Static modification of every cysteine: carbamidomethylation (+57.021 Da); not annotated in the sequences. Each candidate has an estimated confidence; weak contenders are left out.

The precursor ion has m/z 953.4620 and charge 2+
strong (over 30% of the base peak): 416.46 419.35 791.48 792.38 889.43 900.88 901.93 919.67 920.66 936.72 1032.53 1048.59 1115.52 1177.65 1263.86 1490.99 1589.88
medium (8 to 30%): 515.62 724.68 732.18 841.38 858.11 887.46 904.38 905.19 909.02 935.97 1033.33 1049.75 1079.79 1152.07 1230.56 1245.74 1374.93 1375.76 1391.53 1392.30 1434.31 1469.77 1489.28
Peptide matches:
1) NDSVVQGSSLQN(+0.98)GTVSANK | 0.98
Formula: C76H128N24O33 | Calculated monoisotopic mass: 1904.9076 Da | Precursor mass error: +1.0 ppm | Matched intensity: 48% | Cleavages seen: 9 of 18 | Source protein: Probable histone-arginine methyltransferase 1.3 (PRMT13, Q84W92) | Position in protein: 115-133 | Protein's organism: Arabidopsis thaliana | Residues whose order the peaks leave open: N1-S3, G7-S9, G13-V15, S16-K19
Peak labels: y4 = 419.35; y8 = 791.48; y9 = 919.67; y10 = 1032.53; y13 = 1263.86; y14 = 1391.53; y15 = 1490.99; y16 = 1589.88; b4 = 416.46; b5 = 515.62; b11 = 1115.52; b12 = 1230.56; y13-18 = 1245.74; b15-18 = 1469.77; y9 iso1 = 920.66

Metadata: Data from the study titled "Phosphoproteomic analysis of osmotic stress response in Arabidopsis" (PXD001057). Organism of origin: Arabidopsis thaliana. Recorded for this sample: strain: Columbia-0; genotype: wild type; time: 10 d growth, 5 min treatment; medium: modified Murashige and Skoog liquid medium with 1% sucrose; extract: soluble fraction, phosphopeptides enriched by TiO2; fraction: SCX fraction 7. Acquisition instrument: LTQ Orbitrap. The fragment scans are low resolution (about ±0.5 m/z).